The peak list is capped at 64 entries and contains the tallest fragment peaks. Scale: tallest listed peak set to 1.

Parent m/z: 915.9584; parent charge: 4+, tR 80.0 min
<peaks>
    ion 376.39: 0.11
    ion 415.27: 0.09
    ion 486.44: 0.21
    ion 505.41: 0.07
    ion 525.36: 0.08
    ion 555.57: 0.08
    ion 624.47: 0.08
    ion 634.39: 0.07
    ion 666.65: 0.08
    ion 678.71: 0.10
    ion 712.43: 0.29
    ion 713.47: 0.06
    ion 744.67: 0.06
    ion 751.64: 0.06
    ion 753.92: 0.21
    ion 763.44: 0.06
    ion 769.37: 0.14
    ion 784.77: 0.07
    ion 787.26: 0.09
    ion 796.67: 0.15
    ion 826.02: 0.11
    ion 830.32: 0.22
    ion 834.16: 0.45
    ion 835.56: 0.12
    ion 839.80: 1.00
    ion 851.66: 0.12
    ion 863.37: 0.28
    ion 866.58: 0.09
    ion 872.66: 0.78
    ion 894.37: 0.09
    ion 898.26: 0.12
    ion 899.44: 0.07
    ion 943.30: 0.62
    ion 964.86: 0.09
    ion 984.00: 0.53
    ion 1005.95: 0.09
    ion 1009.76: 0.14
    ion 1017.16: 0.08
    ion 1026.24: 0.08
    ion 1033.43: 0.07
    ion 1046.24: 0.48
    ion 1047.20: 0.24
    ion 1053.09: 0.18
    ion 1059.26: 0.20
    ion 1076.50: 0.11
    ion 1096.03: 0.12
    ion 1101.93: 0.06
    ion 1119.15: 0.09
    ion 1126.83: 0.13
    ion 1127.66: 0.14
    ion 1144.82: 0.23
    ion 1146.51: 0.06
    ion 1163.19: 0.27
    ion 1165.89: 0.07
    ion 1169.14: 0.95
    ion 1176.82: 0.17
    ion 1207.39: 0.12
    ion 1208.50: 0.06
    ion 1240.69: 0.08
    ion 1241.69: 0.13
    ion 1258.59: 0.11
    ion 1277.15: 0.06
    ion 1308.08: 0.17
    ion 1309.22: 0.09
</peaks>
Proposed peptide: [TMT6plex]-GGAAPEGPNEAEVTSGK[TMT6plex]PEQEVPDAEEEK[TMT6plex] plus a sodium ion in place of a proton (+21.982 Da), site not determined
Reliability: 90%
Protein match: Nuclear autoantigenic sperm protein (NASP, P49321) | Position in protein: 215-243 | Protein's organism: Homo sapiens | Measured neutral mass: 3659.804 Da
Peak identities:
- y23^3, 984.00
- y7 or b18-NH3^2, 1046.24
- y5, 834.16
- b6, 712.43
- b4, 486.44
- y25^3, 1059.26
- y17^2, 1176.82
- b22^2, 1308.08
- b7, 769.37
- y19^3, 851.66
- b21^2, 1258.59
- y15^2, 1076.50
- y1, 376.39
- y12^2, 826.02
- b3, 415.27
- b8, 866.58
- b19^2, 1119.15
- b17^2, 1005.95
- y3, 634.39
- y2, 505.41
- y14^2, 1033.43
- y17^3, 784.77
- b6 M+1, 713.47
- y4, 763.44

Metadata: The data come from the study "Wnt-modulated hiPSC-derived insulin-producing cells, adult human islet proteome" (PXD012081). The material is from Homo sapiens. Recorded for this sample: run type: fraction series; material: hiPSC-derived pancreatic endocrine cells and adult pancreatic islets (mixed in TMT pool); extract: basic pH reversed-phase peptide fraction. For digestion, trypsin was used. Instrument: Orbitrap Fusion; fragmentation: CID. The fragment scans are low resolution (about ±0.5 m/z).